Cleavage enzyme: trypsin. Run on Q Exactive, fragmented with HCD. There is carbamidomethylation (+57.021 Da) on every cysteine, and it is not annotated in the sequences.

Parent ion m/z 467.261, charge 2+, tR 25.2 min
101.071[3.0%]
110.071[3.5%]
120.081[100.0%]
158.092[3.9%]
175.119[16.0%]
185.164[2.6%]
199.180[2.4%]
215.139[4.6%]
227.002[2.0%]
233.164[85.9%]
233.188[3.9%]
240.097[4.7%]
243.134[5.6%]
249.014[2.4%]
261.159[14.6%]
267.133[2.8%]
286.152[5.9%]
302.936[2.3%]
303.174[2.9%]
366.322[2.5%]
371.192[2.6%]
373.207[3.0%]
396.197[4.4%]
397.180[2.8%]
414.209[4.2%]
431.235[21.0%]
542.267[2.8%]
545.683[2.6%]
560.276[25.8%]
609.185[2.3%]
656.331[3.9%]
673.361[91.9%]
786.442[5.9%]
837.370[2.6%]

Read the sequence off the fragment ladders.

With m/z 467.261 and charge 2+, the precursor has a neutral mass of 932.507 Da.

y-ion series, C-terminus onward, starting at 19.018 (water plus a proton):
y1 175.119: +156.101 = R
y2 303.174: +128.055 = Q
y3 431.235: +128.061 = Q
y4 560.276: +129.041 = E
y5 673.361: +113.085 = L/I
y6 786.442: +113.081 = L/I
Remaining mass between the last y ion and MH+: 147.07 = F

The peptide comes out as FILEQQR, calculated mass 932.508 Da. The masses do not tell L from I, so that choice is not read from the ladders.

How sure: 99%
Peak annotations:
175.119: y1
303.174: y2
431.235: y3
560.276: y4
673.361: y5
786.442: y6
261.159: b2
158.092: y1-NH3
286.152: y2-NH3
414.209: y3-NH3
542.267: y4-H2O
656.331: y5-NH3
233.164: a2
215.139: internal LE-CO
243.134: internal LE
371.192: internal LEQ
101.071: immonium Q
120.081: immonium F